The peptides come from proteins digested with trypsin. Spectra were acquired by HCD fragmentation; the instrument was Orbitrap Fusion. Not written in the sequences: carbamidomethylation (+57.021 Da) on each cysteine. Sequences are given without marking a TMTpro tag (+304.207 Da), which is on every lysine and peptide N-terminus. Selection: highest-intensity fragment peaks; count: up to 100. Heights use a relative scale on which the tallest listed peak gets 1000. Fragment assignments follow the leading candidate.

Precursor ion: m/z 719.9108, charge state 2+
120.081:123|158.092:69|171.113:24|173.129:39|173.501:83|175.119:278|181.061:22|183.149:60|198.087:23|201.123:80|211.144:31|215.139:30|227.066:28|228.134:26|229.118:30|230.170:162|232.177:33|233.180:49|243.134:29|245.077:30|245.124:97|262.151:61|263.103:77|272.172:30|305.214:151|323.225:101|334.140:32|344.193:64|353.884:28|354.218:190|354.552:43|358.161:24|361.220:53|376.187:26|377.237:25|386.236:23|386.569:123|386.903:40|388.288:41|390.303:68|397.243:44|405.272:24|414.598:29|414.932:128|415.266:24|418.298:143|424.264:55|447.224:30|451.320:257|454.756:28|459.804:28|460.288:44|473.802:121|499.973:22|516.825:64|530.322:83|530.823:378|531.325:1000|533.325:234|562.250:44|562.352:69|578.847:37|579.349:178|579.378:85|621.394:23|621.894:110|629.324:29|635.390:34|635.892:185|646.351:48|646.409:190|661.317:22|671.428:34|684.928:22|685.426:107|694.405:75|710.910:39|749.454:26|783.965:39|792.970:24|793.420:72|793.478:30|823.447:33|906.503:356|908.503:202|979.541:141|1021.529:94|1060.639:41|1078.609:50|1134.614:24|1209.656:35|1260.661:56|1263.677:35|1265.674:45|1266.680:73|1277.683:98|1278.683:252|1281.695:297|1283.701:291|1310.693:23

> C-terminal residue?
Arginine (R)

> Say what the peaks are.
175.12 y1, 262.15 y2, 361.22 y3, 460.29 y4, 531.33 y5, 646.35 y6, 793.42 y7, 906.50 y8, 1021.53 y9, 418.30 b1, 533.33 b2, 646.41 b3, 793.48 b4, 908.50 b5, 979.54 b6, 1078.61 b7, 158.09 y1-NH3, 245.12 y2-NH3, 344.19 y3-NH3, 629.32 y6-NH3, 390.30 a1, 710.91 precursor-H2O(2+), 334.14 int. FDA, 376.19 int. DIF, 447.22 int. IFDA, 120.08 immonium F, 305.21 tag ion

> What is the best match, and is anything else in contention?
{"LDIFDAVVSR": "99%"}

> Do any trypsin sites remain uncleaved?
No, none.